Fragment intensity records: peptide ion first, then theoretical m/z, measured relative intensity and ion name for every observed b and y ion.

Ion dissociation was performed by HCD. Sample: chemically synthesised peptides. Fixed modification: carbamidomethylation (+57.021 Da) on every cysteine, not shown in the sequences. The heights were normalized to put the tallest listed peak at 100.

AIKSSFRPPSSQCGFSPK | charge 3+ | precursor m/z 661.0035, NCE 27
147.113:1 (y1)
185.128:4 (b2)
244.166:9 (y2)
313.223:2 (b3)
331.198:2 (y3)
395.732:1 (b7++)
400.255:3 (b4)
487.287:1 (b5)
535.287:1 (y5)
547.750:1 (y10++)
596.277:3 (y11++)
643.846:1 (b12++)
674.327:2 (y12++)
695.318:1 (y6)
723.862:1 (b13++)
747.862:6 (y13++)
752.372:1 (b14++)
790.457:1 (b7)
791.378:22 (y14++)
825.906:7 (b15++)
834.894:100 (y15++)
869.422:5 (b16++)
898.941:52 (y16++)
910.409:1 (y8)
955.483:1 (y17++)
1094.494:1 (y10)
1191.546:2 (y11)

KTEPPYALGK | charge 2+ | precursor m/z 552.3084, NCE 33
147.113:10 (y1)
204.134:22 (y2)
230.150:6 (b2)
277.153:1 (b5++)
317.218:10 (y3)
324.689:1 (y6++)
359.193:8 (b3)
373.216:7 (y7++)
388.255:9 (y4)
456.245:2 (b4)
551.319:3 (y5)
553.298:1 (b5)
648.372:18 (y6)
716.361:5 (b6)
745.424:100 (y7)
787.398:10 (b7)
874.467:11 (y8)
900.483:5 (b8)
957.504:5 (b9)
975.515:24 (y9)

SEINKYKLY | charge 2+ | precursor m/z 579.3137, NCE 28
182.081:36 (y1)
217.082:100 (b2)
295.165:46 (y2)
330.166:15 (b3)
357.713:1 (y5++)
414.734:9 (y6++)
423.260:15 (y3)
432.235:9 (b7++)
444.209:8 (b4)
471.276:56 (y7++)
488.777:95 (b8++)
535.798:10 (y8++)
572.304:9 (b5)
586.324:18 (y4)
714.419:14 (y5)
735.367:22 (b6)
828.461:33 (y6)
863.462:21 (b7)
941.545:23 (y7)
976.546:10 (b8)
1070.588:1 (y8)

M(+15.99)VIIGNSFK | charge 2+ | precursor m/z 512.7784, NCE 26
147.113:4 (y1)
247.111:45 (b2)
294.181:2 (y2)
360.195:41 (b3)
381.213:3 (y3)
389.727:2 (y7++)
473.279:4 (b4)
495.256:4 (y4)
530.301:1 (b5)
552.278:39 (y5)
665.362:73 (y6)
778.446:100 (y7)
877.514:9 (y8)

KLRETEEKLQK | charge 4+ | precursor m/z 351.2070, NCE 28
147.113:26 (y1)
194.631:8 (y3++)
258.679:9 (y4++)
275.171:14 (y2)
314.692:9 (b5++)
323.200:11 (y5++)
387.547:13 (y9+++)
388.255:38 (y3)
419.238:12 (b10+++)
425.242:100 (y10+++)
516.350:12 (y4)
645.393:9 (y5)
886.463:11 (b7)

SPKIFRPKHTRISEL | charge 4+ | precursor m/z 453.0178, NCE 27
132.102:20 (y1)
157.097:5 (b3++)
185.092:4 (b2)
261.145:1 (y2)
313.187:2 (b3)
318.868:1 (b8+++)
364.554:2 (b9+++)
365.224:2 (b6++)
398.237:1 (b10+++)
413.750:4 (b7++)
426.271:2 (b4)
428.238:4 (y7++)
450.270:5 (b11+++)
477.798:4 (b8++)
487.965:2 (b12+++)
499.628:1 (y12+++)
516.976:6 (b13+++)
540.812:1 (y9++)
542.326:5 (y13+++)
546.327:1 (b9++)
559.990:100 (b14+++)
574.677:4 (y14+++)
617.362:1 (y5)
618.862:1 (y10++)
674.902:1 (b11++)
692.396:1 (y11++)
718.409:3 (y6)
748.938:2 (y12++)
812.986:1 (y13++)

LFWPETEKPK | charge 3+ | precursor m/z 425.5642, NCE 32
147.113:8 (y1)
244.166:36 (y2)
261.160:15 (b2)
301.679:2 (y5++)
372.261:14 (y3)
414.727:75 (y7++)
447.239:3 (b3)
501.303:7 (y4)
507.766:10 (y8++)
544.292:4 (b4)
602.351:43 (y5)
731.393:30 (y6)
828.446:100 (y7)

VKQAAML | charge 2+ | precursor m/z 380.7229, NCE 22
132.102:100 (y1)
228.171:10 (b2)
249.655:9 (b5++)
263.142:34 (y2)
315.176:6 (b6++)
334.180:3 (y3)
356.229:3 (b3)
427.266:3 (b4)
498.303:64 (b5)
533.275:6 (y5)
629.344:77 (b6)
661.370:35 (y6)

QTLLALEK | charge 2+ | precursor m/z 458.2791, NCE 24
147.113:26 (y1)
230.114:11 (b2)
276.155:15 (y2)
287.184:3 (y5++)
343.198:6 (b3)
343.726:10 (y6++)
389.239:27 (y3)
460.277:100 (y4)
573.361:52 (y5)
686.445:32 (y6)
787.492:5 (y7)

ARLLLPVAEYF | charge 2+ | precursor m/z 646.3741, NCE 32
166.086:21 (y1)
228.146:1 (b2)
284.202:1 (b5++)
329.150:32 (y2)
332.729:20 (b6++)
341.230:1 (b3)
382.263:5 (b7++)
417.782:10 (b8++)
454.314:6 (b4)
458.192:1 (y3)
482.303:3 (b9++)
529.229:1 (y4)
563.835:1 (b10++)
567.398:40 (b5)
664.450:1 (b6)
725.350:4 (y6)
763.519:30 (b7)
834.556:32 (b8)
963.599:100 (b9)
1126.662:6 (b10)